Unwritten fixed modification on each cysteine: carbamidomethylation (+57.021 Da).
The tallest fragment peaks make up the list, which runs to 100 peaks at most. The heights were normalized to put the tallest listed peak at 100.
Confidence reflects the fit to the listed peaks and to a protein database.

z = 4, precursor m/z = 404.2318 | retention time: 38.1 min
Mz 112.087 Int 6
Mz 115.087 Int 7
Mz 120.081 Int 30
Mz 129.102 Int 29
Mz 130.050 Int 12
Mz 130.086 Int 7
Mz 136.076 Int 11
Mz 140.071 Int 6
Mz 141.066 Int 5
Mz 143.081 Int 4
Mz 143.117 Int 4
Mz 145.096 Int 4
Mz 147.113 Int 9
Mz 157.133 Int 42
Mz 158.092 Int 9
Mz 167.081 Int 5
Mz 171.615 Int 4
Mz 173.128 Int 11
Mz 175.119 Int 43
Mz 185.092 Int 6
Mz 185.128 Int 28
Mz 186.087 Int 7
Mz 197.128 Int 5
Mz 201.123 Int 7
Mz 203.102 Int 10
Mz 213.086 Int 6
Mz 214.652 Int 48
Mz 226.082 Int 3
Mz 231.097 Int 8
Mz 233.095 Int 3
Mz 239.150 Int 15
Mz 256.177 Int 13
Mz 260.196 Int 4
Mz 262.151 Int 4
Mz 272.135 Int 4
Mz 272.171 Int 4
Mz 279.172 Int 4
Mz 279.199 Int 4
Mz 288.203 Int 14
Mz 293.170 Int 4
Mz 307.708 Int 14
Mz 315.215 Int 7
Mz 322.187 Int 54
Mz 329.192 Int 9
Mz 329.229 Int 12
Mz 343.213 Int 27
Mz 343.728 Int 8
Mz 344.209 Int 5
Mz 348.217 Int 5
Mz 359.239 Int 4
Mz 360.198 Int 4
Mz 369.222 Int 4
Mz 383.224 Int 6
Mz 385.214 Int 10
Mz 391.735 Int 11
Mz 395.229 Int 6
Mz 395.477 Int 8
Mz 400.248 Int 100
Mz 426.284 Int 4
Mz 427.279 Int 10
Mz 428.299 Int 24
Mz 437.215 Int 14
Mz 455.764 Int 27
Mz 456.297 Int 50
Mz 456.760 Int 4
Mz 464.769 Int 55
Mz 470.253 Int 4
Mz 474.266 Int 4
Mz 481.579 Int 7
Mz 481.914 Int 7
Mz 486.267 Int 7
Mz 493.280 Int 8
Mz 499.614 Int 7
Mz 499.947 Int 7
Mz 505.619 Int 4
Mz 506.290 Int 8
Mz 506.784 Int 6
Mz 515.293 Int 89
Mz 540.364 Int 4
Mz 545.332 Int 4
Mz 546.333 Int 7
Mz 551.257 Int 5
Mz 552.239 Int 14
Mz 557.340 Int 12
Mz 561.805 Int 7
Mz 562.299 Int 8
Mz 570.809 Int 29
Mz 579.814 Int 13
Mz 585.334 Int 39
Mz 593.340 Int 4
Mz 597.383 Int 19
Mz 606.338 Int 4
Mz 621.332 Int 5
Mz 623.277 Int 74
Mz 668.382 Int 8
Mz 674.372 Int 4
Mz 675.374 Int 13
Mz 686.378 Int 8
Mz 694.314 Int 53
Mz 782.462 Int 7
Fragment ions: 175.119 y1, 288.203 y2, 279.199 y4^2, 307.708 y5^2, 400.248 y7^2, 464.769 y8^2, 515.293 y9^2, 579.814 y10^2, 505.619 y13^3, 256.177 b2, 456.297 b4, 585.334 b5, 293.170 b5^2, 686.378 b6, 158.092 y1-NH3, 427.279 y3-NH3, 540.364 y4-NH3, 597.383 y5-NH3, 782.462 y7-NH3, 391.735 y7-NH3^2, 455.764 y8-H2O^2, 506.290 y9-H2O^2, 506.784 y9-NH3^2, 570.809 y10-H2O^2, 239.150 b2-NH3, 120.081 b2-NH3^2, 315.215 a3, 428.299 a4, 557.340 a5, 173.128 internal-SL-CO, 186.087 internal-NA, 201.123 internal-SL, 203.102 internal-ET-CO, 213.086 internal-ET-H2O, 231.097 internal-ET, 486.267 internal-RSLE, 112.087 Imm-R-NH3
Top candidate: VRSLETENAGLRLR
How sure: secure, 99%
Other candidates: n/a
Modified residues: none
Elemental formula: C67H120N24O22
Calculated monoisotopic mass: 1612.9009 Da
Share of listed intensity explained: 51%
Backbone bonds with an ion: 10 of 13
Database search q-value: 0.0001
Protein match: Prelamin-A/C (LMNA, P02545)
Protein's organism: Homo sapiens

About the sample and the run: Biological source: Homo sapiens. Sample conditions: material: healthy skin; clinical group: healthy volunteer. The protein sample was treated with trypsin for digestion. The peptide ions were fragmented by HCD; the mass spectrometer was Q Exactive.